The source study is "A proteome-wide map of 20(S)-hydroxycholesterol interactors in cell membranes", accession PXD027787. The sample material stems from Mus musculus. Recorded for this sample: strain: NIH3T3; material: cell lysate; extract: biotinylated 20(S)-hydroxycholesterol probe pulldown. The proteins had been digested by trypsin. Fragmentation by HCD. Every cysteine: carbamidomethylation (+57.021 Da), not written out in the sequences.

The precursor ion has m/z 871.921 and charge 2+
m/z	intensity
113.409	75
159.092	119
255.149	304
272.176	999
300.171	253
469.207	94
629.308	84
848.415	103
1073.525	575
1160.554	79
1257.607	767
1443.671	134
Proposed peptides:
1) WIADPSPQNSTAEQAK, strong, 90%
Modifications: none | Monoisotopic mass: 1741.8271 Da | Matched intensity: 87% | Cleavages seen: 5 of 15 | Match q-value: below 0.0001 | Observed mass: 1741.827 Da | Residues the ladder does not order: W1-I2, A3-D4, P7-Q8, N9-K16
Peak identities: immonium W at 159.092 | a2 at 272.176 | b2 at 300.171 | y12 2+ at 629.308 | y8 at 848.415 | y10 at 1073.525 | y11 at 1160.554 | y12 at 1257.607 | y14 at 1443.671